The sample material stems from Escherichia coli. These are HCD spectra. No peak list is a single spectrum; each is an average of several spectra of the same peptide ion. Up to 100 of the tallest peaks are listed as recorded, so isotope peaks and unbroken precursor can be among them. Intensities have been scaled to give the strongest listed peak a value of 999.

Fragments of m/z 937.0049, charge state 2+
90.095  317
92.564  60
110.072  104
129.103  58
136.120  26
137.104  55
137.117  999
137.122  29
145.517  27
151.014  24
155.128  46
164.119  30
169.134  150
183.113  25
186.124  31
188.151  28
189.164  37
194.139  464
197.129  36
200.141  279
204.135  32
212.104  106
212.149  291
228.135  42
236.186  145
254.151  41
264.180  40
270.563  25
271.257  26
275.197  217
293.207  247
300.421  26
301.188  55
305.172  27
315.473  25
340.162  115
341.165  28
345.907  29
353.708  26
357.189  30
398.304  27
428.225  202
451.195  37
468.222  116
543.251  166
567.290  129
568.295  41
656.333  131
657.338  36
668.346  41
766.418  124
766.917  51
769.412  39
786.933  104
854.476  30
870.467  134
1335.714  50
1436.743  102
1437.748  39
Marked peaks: [(786.933, "y14(2+)"), (186.124, "b2"), (301.188, "b3")]
Peptide: GKV[+15.9949]KPNQQVTIIDSEGK[+15.9949] (0.60)